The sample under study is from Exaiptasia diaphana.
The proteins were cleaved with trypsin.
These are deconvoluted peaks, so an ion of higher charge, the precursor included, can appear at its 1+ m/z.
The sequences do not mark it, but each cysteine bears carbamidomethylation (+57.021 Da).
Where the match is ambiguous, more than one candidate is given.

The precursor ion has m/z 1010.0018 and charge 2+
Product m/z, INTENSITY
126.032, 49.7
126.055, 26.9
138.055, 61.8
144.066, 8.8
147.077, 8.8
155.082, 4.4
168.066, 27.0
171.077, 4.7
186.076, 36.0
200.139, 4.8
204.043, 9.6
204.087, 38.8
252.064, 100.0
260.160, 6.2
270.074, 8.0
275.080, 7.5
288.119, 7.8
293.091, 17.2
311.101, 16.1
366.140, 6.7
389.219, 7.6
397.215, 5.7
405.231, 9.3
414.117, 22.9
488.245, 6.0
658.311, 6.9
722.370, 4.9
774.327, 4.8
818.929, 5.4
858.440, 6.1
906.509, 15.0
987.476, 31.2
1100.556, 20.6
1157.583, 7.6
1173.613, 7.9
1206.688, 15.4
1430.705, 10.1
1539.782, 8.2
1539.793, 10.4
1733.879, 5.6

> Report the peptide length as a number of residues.
Its length is 18 residues.

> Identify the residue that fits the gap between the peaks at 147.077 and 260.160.
The difference is 113.083, which corresponds to leucine or isoleucine (L/I), residue mass 113.084.

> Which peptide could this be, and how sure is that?
- SEAVDRVTELTTQTNNLQ - 99%

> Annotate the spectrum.
b9 = 987.476, b10 = 1100.556, b13 = 1430.705, y1 = 147.077, b3 = 288.119, b6 = 658.311, y2 = 260.160, b8 = 858.440, y4 = 488.245

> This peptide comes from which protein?
Myosin heavy chain (A0A913XA98), residues 1693 to 1710 (not unique: other genes encoding it, 1).

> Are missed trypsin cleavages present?
1 found, after R6.

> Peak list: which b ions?
b3, b6, b8, b9, b10 and b13.

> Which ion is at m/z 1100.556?
You are looking at b10 at m/z 1100.556, which corresponds to the first 10 residues (SEAVDRVTEL), charge 1+.